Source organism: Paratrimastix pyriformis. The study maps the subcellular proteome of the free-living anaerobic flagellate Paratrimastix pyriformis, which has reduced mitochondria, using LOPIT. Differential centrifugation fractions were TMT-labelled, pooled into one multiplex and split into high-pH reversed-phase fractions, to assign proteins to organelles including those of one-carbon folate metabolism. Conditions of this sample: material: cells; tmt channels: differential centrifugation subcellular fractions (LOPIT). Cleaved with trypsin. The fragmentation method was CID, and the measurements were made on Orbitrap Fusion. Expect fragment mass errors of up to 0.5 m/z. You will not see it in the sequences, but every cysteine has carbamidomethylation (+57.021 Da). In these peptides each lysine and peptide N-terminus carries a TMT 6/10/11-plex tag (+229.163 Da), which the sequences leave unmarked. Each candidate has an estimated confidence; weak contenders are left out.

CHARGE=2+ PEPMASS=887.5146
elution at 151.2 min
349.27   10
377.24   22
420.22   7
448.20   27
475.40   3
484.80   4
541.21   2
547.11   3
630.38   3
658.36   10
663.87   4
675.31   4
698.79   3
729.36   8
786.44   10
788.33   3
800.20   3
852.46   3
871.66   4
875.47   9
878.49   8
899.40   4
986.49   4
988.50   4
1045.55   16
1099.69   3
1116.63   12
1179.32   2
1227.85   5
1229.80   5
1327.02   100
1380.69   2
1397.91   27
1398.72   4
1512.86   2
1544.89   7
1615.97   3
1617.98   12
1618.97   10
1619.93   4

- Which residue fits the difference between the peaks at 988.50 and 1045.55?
  Subtraction gives 57.05, which matches the residue mass of glycine (G) (57.02).

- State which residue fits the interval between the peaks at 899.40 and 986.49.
  The spacing comes out at 87.09. That corresponds to serine (S), residue mass 87.03.

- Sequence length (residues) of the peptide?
  The peptide has 14 residues.

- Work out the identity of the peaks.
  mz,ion
349.27,a1
377.24,b1
420.22,a2
448.20,y3 or b2
630.38,a4
658.36,b4
663.87,y12 2+
675.31,y5
729.36,b5
786.44,b6
788.33,y6
875.47,y7
878.49,p-H2O 2+
899.40,b7
986.49,b8
988.50,y8
1045.55,y9
1099.69,b9
1116.63,y10
1227.85,b10
1229.80,y11
1327.02,y12 or b11
1380.69,y13-NH3
1397.91,y13
1398.72,y13 isotope
1512.86,b12

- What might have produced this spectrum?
  FAPLAGLSLQVWSR (0.99)

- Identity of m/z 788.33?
  At m/z 788.33: y6, corresponding to the last 6 residues (LQVWSR), charge 1+.

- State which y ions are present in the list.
  y5, y6, y7, y8, y9, y10, y11, y12 and y13.

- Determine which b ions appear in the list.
  b1, b4, b5, b6, b7, b8, b9, b10 and b12.